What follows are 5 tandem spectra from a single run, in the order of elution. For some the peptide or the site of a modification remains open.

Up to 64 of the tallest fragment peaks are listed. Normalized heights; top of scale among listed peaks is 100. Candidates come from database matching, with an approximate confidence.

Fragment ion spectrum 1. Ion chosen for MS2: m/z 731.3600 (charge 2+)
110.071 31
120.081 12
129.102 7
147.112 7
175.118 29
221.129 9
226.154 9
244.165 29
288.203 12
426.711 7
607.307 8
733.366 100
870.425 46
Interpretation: FTTEIHPSC[+71.0371]VTR (35%)
Precursor neutral mass: 1460.705 Da
Fragment assignments: y6 = 733.37, y7 = 870.43, imm H = 110.07, y1 = 175.12, imm F = 120.08, a2 = 221.13, y10++ = 607.31, y7-H2O++ = 426.71

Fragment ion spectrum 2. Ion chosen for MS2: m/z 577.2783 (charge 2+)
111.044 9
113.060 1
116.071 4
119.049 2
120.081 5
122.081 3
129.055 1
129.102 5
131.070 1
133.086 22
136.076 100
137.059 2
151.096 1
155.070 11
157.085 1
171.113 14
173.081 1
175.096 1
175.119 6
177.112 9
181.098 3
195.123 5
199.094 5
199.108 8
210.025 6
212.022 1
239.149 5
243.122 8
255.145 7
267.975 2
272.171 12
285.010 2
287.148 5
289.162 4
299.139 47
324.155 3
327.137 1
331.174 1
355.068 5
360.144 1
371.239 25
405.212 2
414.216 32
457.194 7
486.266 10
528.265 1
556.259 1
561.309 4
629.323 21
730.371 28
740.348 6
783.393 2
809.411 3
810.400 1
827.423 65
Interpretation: YYPTE[+14.0157]DVPR (90%)
Cleavages seen: 7 of 8
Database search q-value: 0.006
Protein match: Large ribosomal subunit protein eL6 (RPL6, Q02878)
Precursor neutral mass: 1152.542 Da
Fragment assignments: imm Y = 136.08, y7 = 827.42, a2 = 299.14, y7++ = 414.22, y6 = 730.37, y3 = 371.24, y5 = 629.32, int PT-CO = 171.11, y2 = 272.17, y4 = 486.27, int PT = 199.11, y2-NH3 = 255.15, int PTE[+14.0157]D = 457.19, y1 = 175.12, int PT-H2O = 181.10, y7-H2O = 809.41, y7-H2O++ = 405.21, y7-NH3 = 810.40, int PTE[+14.0157]DV = 556.26, b2 = 327.14

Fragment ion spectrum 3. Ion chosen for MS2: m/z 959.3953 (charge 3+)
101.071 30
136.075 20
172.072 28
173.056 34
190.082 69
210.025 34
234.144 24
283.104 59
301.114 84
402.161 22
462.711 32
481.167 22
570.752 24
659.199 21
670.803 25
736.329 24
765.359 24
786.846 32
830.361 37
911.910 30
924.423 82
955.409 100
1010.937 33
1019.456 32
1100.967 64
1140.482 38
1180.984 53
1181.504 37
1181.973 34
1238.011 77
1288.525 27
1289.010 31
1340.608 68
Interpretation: N[+0.9840]GQTNC[+57.0215]YQSYSTMSITDC[+57.0215]RETGSSK (98%)
Cleavages seen: 15 of 24
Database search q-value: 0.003
Protein match: Ribonuclease pancreatic (RNASE1, P61823)
Precursor neutral mass: 2875.164 Da
Fragment assignments: y17++ = 955.41, b3 = 301.11, y8 = 924.42, y21++ = 1238.01, y12 = 1340.61, y19++ = 1100.97, b3-H2O = 283.10, y20++ = 1180.98, y10 = 1140.48, y15++ = 830.36, b2 = 173.06, y18-NH3++ = 1010.94, y18++ = 1019.46, y8++ = 462.71, y14++ = 786.85, y16++ = 911.91, imm Q = 101.07, y22++ = 1288.53, y12++ = 670.80, y10++ = 570.75, y13++ = 736.33, y2 = 234.14, b4 = 402.16, b6-NH3 = 659.20, imm Y = 136.08

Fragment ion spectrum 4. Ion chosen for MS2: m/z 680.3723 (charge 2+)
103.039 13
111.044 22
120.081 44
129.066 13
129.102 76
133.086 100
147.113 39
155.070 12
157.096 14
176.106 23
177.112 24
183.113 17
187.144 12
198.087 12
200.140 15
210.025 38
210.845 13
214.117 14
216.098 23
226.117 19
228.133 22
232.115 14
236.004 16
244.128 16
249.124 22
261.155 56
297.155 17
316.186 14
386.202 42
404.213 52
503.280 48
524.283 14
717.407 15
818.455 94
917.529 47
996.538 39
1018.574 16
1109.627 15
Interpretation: AGVNTVTTLVE[+14.0157]NK (90%)
Cleavages seen: 10 of 12
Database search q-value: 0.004
Protein match: Large ribosomal subunit protein eL8 (RPL7A, P62424)
Precursor neutral mass: 1358.730 Da
Fragment assignments: y7 = 818.46, y1-H2O = 129.10, y2 = 261.16, y3 = 404.21, y4 = 503.28, y8 = 917.53, y3-H2O = 386.20, y1 = 147.11, int NT = 216.10, b3 = 228.13, y9 = 1018.57, y2-NH3 = 244.13, y6 = 717.41, a3 = 200.14, b6-H2O = 524.28, int TTL = 316.19, int GV = 157.10, int VN = 214.12, b2 = 129.07, int NT-H2O = 198.09

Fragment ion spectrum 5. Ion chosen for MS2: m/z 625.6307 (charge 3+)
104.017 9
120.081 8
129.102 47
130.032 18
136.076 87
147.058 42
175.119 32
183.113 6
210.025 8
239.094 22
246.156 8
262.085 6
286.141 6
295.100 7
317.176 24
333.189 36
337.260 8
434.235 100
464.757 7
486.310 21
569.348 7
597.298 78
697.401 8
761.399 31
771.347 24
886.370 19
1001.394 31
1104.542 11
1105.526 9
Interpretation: KLLMM[+15.9949]AGIDDC[+71.0371]YTSAR (85%)
Cleavages seen: 11 of 15
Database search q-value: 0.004
Protein match: Small ribosomal subunit protein uS5 (RPS2, P15880)
Precursor neutral mass: 1873.870 Da
Fragment assignments: y4 = 434.24, imm Y = 136.08, y5 = 597.30, y3 = 333.19, y1 = 175.12, b7 = 761.40, y8 = 1001.39, b5++ = 317.18, y6 = 771.35, b4 = 486.31, y7 = 886.37, b10 = 1104.54, y2 = 246.16, b7-CH4SO = 697.40, b3-H2O = 337.26, b5-CH4SO = 569.35, int GID = 286.14

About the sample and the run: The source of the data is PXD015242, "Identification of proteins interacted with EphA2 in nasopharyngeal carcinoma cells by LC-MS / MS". The sample under study is from Homo sapiens. The study sought proteins that interact with the receptor tyrosine kinase EphA2 in nasopharyngeal carcinoma cells. EphA2 complexes were co-immunoprecipitated from 5-8F cell lysates, resolved by SDS-PAGE, and the whole lane was cut into bands of different molecular weight; each band was analysed by LC-MS/MS in three replicates. Sample conditions: strain: 5-8F nasopharyngeal carcinoma cell line; material: cell lysate; health: nasopharyngeal carcinoma; extract: anti-EphA2 co-immunoprecipitate, SDS-PAGE in-gel tryptic digest. Proteins were digested with trypsin. Instrument and fragmentation method: Q Exactive, HCD.